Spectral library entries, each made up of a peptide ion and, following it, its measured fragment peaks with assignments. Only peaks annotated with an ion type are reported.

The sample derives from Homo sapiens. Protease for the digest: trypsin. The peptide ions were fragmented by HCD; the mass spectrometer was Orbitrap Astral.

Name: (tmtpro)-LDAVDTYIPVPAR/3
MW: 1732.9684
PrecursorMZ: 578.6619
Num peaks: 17
136.08 649 immonium Y
169.10 66 int PA
175.12 86 y1
265.12 41 int TY
326.18 190 y3-NH3
343.21 130 y3
418.30 80 b1
442.28 46 y4
533.33 81 b2
539.33 999 y5
604.36 304 b3
652.41 166 y6
703.43 141 b4
815.48 89 y7
818.46 53 b5
901.50 140 b6-H2O
919.50 186 b6
Match probability: 0.99

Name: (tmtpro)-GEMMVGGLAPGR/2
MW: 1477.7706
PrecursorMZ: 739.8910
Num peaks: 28
112.09 300 immonium R-NH3
157.11 68 y1-H2O
158.09 131 y1-NH3
175.12 647 y1
215.11 162 y2-NH3
228.13 65 int GGL
305.21 182 tag ion
312.17 999 y3-NH3
329.19 871 y3
362.24 190 b1
383.20 170 y4-NH3
400.23 260 y4
463.28 107 a2
491.28 150 b2
570.34 162 y6
622.32 467 b3
627.36 322 y7
725.36 155 a4
726.42 255 y8
730.88 100 precursor-H2O²⁺
753.36 713 b4
852.43 249 b5
857.46 234 y9
966.47 712 b7
988.50 518 y10
1079.55 235 b8
1117.55 203 y11
1150.59 296 b9
Match probability: 0.99

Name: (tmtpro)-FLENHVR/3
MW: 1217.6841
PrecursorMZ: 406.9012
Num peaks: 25
110.07 879 immonium H
120.08 389 immonium F
158.09 85 y1-NH3
175.12 436 y1
206.13 197 y3²⁺
254.63 133 y4-NH3²⁺
274.19 554 y2
305.21 380 tag ion
351.18 66 int NHV
401.23 122 precursor-NH3³⁺
411.25 290 y3
424.29 393 a1
452.28 999 b1
473.26 74 b5²⁺
508.26 114 y4-NH3
525.29 376 y4
537.37 77 a2
565.36 328 b2
636.32 164 y5-H2O
637.31 292 y5-NH3
654.33 312 y5
694.41 134 b3
750.39 68 y6-NH3
767.42 197 y6
808.45 140 b4
Match probability: 0.99

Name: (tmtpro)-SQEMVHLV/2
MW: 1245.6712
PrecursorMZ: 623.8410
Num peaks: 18
110.07 999 immonium H
209.14 20 int VH-CO
223.15 84 int HL-CO
231.17 24 y2
237.13 34 int VH
251.15 207 int HL
350.22 36 y3-H2O
368.23 101 y3
392.25 26 b1
508.76 74 b6²⁺
520.31 49 b2
621.35 39 a3
649.35 363 b3
752.39 102 a4
780.39 651 b4
851.46 112 a5
861.44 36 b5-H2O
879.45 486 b5
Match probability: 0.98

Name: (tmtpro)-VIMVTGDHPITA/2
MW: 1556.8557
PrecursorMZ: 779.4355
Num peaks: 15
110.07 999 immonium H
305.21 370 tag ion
312.19 174 int PIT
401.24 389 y4
404.28 998 b1
411.16 106 int TGDH
517.36 257 b2
579.32 114 b8²⁺
648.40 766 b3
747.47 197 b4
848.53 140 b5
1020.57 865 b7
1041.51 149 y10
1129.63 251 a8
1157.63 291 b8
Match probability: 0.99